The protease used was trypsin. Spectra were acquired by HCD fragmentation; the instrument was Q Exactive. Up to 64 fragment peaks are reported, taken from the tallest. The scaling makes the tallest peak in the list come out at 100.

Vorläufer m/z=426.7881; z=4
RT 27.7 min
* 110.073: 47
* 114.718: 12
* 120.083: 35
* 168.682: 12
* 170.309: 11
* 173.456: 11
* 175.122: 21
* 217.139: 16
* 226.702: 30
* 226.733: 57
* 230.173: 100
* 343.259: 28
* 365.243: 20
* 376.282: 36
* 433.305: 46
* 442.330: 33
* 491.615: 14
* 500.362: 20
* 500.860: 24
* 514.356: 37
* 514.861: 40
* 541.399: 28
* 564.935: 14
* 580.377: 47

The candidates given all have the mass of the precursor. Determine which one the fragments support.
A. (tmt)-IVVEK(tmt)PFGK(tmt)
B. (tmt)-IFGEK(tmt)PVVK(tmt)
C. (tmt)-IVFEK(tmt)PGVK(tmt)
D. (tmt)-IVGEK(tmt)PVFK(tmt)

A = (tmt)-IVVEK(tmt)PFGK(tmt). b and y ion matches: 7 for A, 3 for B, 3 for C and 3 for D.

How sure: secure, 99%
Labelled peaks: imm(F) at 120.083, whole tag at 230.173, b1 at 343.259, y1 at 376.282, y2 at 433.305, b2 at 442.330, b5++ at 514.356, b5++ isotope at 514.861, b3 at 541.399, y3 at 580.377